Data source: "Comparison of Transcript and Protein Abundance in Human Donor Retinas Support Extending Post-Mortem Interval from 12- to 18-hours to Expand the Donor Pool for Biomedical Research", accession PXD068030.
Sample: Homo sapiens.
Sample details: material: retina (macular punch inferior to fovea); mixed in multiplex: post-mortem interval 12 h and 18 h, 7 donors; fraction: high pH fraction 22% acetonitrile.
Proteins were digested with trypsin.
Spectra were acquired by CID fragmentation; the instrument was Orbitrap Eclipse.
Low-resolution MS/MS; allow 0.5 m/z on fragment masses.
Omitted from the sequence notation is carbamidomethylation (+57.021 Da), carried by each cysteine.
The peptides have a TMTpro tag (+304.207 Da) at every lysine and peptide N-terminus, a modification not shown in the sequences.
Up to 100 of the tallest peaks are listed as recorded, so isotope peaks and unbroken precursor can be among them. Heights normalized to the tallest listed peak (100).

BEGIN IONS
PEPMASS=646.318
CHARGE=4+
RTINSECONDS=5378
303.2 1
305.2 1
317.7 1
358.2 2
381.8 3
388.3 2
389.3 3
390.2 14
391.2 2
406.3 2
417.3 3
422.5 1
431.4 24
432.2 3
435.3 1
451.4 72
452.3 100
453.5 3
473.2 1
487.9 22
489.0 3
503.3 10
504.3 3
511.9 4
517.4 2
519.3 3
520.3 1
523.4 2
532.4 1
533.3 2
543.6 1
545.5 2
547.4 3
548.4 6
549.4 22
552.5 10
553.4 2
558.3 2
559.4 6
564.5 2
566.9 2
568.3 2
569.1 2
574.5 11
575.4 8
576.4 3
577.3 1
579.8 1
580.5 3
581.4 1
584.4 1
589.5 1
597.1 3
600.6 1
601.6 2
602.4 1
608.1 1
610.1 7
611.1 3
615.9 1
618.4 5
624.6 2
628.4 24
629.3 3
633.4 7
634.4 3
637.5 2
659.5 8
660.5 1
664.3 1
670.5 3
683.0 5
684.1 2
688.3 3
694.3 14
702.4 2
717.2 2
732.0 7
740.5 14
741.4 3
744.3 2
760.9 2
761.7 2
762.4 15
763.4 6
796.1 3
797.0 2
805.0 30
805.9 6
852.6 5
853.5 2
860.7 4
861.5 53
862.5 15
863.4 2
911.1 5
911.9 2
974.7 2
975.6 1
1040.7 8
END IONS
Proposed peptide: TLDQVLEDVDQCCQALSQR
Certainty: very strong, 99%
Competing matches: none
Mods: only the fixed ones; Precursor neutral mass: 2581.243 Da
Peak annotations: {"390.2": "y3", "391.2": "y3 iso1", "406.3": "b1", "431.4": "b5^2+", "487.9": "b6^2+", "503.3": "y4", "504.3": "y4 iso1", "519.3": "b2", "520.3": "b2 iso1", "552.5": "b7^2+", "574.5": "y5", "633.4": "y10^2+", "659.5": "b9^2+", "683.0": "y11^2+", "702.4": "y6", "740.5": "y12^2+", "762.4": "b4", "763.4": "b4 iso1", "805.0": "y13^2+", "861.5": "b5 or y14^2+", "911.1": "y15^2+"}